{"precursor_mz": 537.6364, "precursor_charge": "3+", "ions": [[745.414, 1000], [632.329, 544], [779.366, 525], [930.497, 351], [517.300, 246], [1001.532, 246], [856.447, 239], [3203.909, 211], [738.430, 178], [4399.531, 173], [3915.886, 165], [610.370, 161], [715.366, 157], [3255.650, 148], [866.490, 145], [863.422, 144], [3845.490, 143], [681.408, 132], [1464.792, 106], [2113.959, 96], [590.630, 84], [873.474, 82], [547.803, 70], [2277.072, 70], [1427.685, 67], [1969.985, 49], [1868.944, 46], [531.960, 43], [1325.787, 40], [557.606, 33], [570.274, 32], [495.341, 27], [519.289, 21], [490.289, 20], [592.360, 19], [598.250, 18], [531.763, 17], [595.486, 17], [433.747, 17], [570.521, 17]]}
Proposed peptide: RKPIDAGQLDLQEK
Probability: 0.99
Molecular formula: C69H119N21O23
Theoretical neutral mass: 1609.8788 Da
Precursor error: +5.3 ppm
Share of listed intensity explained: 61%
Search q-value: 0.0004
Residues the ladder does not order: R1-I4, L11-E13
Annotation: 517.300: y4, 632.329: y5 +D, 745.414: y6 +L, 873.474: y7 +Q, 930.497: y8 +G, 1001.532: y9 +A, 495.341: b4, 610.370: b5 +D, 681.408: b6 +A, 738.430: b7 +G, 866.490: b8 +Q, 433.747: b8²⁺, 490.289: b9²⁺ +L, 547.803: b10²⁺ +D, 1464.792: b13 +LQE, 856.447: y7-NH3, 592.360: b5-H2O, 531.960: precursor-NH3³⁺

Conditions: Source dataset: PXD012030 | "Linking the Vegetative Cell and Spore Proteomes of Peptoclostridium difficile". Origin (species): Clostridioides difficile 630. Sample conditions: strain: 630; method: 15N metabolic labelling; ZIC-HILIC fractionation; nanoLC FT-ICR MS/MS. Digest: trypsin.